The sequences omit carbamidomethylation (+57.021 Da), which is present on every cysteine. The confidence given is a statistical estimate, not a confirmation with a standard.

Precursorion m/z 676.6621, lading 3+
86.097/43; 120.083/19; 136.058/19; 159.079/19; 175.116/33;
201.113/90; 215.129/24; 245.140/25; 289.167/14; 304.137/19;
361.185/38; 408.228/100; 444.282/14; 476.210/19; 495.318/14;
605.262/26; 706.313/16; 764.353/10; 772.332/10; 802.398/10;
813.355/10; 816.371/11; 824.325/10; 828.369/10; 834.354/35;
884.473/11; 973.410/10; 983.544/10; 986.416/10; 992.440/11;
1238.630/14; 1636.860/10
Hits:
- AFIMVLDSFGIGATEDADR (confidence 0.90)
Elemental formula: C89H138N22O30S | Monoisotopic mass: 2026.9670 Da | Share of listed intensity explained: 32% | Bond coverage: 6 of 18 | Residues whose order the peaks leave open: A1-I11, G12-A13, A17-D18
Fragment annotation:
Imm-L/I	86.097
y_3	361.185
y_8	834.354
y_1	175.116
y_5	605.262
Imm-F	120.083
y_4	476.210
y_6	706.313

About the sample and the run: Organism(s): Klebsiella pneumoniae. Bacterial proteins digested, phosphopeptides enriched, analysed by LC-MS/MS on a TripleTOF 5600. Recorded for this sample: extract: phosphopeptide enrichment. Proteolytic enzyme: trypsin. The peptides were measured on TripleTOF 5600.